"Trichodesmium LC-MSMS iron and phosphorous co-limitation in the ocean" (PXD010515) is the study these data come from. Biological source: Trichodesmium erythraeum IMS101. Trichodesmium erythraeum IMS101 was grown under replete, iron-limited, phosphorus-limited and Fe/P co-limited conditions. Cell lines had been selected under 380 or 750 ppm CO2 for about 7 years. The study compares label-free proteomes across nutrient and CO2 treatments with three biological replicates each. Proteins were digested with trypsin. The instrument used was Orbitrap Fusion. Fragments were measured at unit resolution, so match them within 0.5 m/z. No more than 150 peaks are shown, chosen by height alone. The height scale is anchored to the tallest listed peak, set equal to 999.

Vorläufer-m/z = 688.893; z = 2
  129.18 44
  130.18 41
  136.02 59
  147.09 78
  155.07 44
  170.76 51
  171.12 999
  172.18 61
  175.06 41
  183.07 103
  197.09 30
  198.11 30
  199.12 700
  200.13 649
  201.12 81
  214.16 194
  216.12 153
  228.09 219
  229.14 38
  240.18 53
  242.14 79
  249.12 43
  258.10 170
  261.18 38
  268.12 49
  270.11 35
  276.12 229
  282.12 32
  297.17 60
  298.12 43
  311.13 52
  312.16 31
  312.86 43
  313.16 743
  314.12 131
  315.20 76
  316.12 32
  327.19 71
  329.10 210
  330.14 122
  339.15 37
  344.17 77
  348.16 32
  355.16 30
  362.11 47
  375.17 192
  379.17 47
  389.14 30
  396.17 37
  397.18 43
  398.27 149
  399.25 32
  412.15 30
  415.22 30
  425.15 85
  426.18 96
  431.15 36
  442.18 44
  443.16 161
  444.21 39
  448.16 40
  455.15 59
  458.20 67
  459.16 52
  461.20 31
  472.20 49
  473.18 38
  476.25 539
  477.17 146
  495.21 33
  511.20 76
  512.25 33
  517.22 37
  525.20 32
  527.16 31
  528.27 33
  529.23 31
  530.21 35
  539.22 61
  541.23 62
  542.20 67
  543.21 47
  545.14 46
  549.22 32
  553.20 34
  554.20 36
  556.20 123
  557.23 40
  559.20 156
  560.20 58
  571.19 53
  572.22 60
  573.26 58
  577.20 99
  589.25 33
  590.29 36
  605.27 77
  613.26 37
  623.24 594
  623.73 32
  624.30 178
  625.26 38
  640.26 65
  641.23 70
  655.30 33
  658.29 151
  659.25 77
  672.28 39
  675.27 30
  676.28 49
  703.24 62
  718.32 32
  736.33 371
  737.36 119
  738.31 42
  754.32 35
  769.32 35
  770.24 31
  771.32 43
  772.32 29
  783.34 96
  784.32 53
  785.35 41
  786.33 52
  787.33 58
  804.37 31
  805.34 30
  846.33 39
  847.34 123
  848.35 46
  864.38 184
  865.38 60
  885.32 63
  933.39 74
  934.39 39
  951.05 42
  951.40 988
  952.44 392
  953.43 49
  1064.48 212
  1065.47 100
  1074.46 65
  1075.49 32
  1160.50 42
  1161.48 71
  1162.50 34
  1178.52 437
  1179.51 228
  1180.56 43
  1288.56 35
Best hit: VVNISQIFTVEK 99%
Chemical formula: C63H105N15O19
Matched intensity: 53%
Cleavages seen: 10 of 11
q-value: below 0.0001
Protein match: mRNA interferase (Tery_0630, Q118K2)
Location: 75-86
Neutral mass: 1375.771 Da
Assignments: 147.09 y1; 276.12 y2; 375.17 y3; 476.25 y4; 623.24 y5; 736.33 y6; 864.38 y7; 951.40 y8; 1064.48 y9; 1178.52 y10; 199.12 b2; 313.16 b3; 426.18 b4; 641.23 b6; 754.32 b7; 258.10 y2-H2O; 458.20 y4-H2O; 605.27 y5-H2O; 718.32 y6-H2O; 847.34 y7-NH3; 933.39 y8-H2O; 1160.50 y10-H2O; 1161.48 y10-NH3; 495.21 b5-H2O; 171.12 a2; 398.27 a4; 477.17 y4 isotope; 848.35 y7-NH3 isotope; 865.38 y7 isotope; 952.44 y8 isotope; 1065.47 y9 isotope; 1162.50 y10-NH3 isotope; 1179.51 y10 isotope